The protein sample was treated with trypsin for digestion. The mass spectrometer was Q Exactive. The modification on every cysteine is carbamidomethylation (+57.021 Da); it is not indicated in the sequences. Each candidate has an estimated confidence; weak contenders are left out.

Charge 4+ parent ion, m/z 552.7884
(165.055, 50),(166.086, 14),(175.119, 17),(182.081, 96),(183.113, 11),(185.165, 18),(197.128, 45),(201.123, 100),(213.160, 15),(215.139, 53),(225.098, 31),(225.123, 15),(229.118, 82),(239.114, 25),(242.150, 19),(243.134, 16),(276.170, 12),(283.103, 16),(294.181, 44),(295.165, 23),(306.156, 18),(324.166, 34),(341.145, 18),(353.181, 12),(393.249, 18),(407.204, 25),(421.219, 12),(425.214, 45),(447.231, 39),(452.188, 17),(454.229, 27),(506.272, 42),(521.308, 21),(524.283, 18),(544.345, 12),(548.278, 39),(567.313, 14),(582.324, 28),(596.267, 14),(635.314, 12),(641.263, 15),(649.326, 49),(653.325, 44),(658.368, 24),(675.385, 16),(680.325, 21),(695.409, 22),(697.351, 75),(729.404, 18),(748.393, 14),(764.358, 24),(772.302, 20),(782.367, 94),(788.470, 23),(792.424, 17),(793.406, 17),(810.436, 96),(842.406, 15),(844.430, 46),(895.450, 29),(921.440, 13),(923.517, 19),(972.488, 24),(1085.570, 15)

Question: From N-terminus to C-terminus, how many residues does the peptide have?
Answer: The peptide is 19 residues long.

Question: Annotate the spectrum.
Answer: 294.181 (y2 +FK), 393.249 (y3 +V), 197.128 (y3++), 521.308 (y4 +Q), 658.368 (y5 +H), 729.404 (y6 +A), 844.430 (y7 +D), 972.488 (y8 +Q), 1085.570 (y9 +L), 324.166 (b3 +SVH), 425.214 (b4 +T), 524.283 (b5 +V), 653.325 (b6 +E), 782.367 (b7 +E), 895.450 (b8 +I), 276.170 (y2-H2O), 306.156 (b3-H2O), 407.204 (b4-H2O), 506.272 (b5-H2O), 635.314 (b6-H2O), 764.358 (b7-H2O), 452.188 (internal QDAH)

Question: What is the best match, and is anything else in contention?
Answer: SVHTVEEIVELQDAHQVFK [almost certain]

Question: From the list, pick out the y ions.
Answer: y2, y3, y4, y5, y6, y7, y8 and y9.

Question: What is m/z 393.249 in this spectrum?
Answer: Ion: y3. m/z: 393.249. Corresponds to the last 3 residues (VFK), charge 1+.

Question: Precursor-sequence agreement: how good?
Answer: Calc. m/z 552.7878, error +1.0 ppm.

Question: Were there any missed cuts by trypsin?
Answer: No missed cleavages.